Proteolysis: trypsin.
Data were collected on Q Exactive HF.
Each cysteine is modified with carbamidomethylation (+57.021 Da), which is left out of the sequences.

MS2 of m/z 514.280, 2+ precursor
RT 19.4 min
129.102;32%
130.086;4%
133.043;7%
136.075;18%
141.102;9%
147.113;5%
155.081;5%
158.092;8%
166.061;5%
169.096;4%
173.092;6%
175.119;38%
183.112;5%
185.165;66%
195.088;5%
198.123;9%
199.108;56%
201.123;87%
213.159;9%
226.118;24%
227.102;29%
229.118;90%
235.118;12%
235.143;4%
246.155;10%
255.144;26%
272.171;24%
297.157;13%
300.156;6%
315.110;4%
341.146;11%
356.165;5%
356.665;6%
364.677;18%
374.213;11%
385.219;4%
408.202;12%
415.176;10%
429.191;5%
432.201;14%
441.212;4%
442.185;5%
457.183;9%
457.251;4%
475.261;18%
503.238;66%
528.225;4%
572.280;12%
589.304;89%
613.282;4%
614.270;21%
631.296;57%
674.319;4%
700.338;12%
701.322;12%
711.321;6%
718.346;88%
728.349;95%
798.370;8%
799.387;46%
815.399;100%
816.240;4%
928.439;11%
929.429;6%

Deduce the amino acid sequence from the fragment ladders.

The precursor ion at m/z 514.280 carries charge 2+, so its neutral mass is 1026.545 Da.

For the y series, read from the C-terminus and start from water plus a proton (19.018):
y1 175.119: +156.101 = R
y2 246.155: +71.036 = A
y3 374.213: +128.058 = Q
y4 475.261: +101.048 = T
y5 589.304: +114.043 = N
y6 718.346: +129.042 = E
y7 815.399: +97.053 = P
From the final y ion to the full peptide (MH+): 212.15 = a gap (could be L/I + V, in either order)

Together the steps give <212.15>PENTQAR, with each open stretch written as its mass.

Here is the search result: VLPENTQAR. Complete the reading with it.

VL weighs 212.152, for the gap of 212.15.
The peptide's calculated mass is 1026.546 Da.

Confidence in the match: 0.99
Matched peaks: y1-NH3 = 158.09, y1 = 175.12, a2 = 185.17, b2 = 213.16, y2 = 246.16, internal PEN = 341.15, y3 = 374.21, y7++ = 408.20, y4-H2O = 457.25, y4 = 475.26, y5-NH3 = 572.28, y5 = 589.30, y6-H2O = 700.34, y6-NH3 = 701.32, y6 = 718.35, y7-NH3 = 798.37, y7 = 815.40
Another precursor seems to contribute: VEAPQACPR, 2+, precursor 514.25. Ions: b2 = 229.12, y2 = 272.17, b3 = 300.16, y3 = 432.20, y4 = 503.24, y5 = 631.30, y6 = 728.35, y7 = 799.39